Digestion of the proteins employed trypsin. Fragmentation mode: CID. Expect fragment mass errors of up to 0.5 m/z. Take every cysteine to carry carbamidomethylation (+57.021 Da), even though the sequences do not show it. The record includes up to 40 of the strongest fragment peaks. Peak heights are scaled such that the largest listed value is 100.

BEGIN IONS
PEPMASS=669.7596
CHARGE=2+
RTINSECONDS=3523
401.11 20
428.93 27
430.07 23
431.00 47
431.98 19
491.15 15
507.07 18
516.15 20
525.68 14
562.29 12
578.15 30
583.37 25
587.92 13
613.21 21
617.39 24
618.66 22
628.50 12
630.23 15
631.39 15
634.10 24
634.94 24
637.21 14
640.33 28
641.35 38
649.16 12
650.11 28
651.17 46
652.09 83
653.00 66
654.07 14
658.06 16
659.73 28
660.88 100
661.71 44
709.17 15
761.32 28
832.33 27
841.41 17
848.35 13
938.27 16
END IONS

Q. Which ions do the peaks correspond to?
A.
  401.11 y3 +PER
  516.15 y4 +D
  630.23 y5 +N
  761.32 y6 +M
  832.33 y7 +A
  525.68 y9^2+ +M(ox)A
  583.37 y10^2+ +D
  507.07 b4
  578.15 b5 +A
  709.17 b6 +M
  938.27 b8 +ND
  613.21 y5-NH3
  660.88 p-H2O^2+

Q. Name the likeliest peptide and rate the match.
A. (ac)-MDM(ox)AAMNDPER
Est. probability: 0.85
Lower-ranked matches: (ac)-MDMAAM(ox)NDPER - 0.10

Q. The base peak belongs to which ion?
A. The peak at m/z 660.88 is the ion p-H2O^2+, which here means the whole peptide after loss of water.

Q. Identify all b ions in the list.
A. b4, b5, b6 and b8.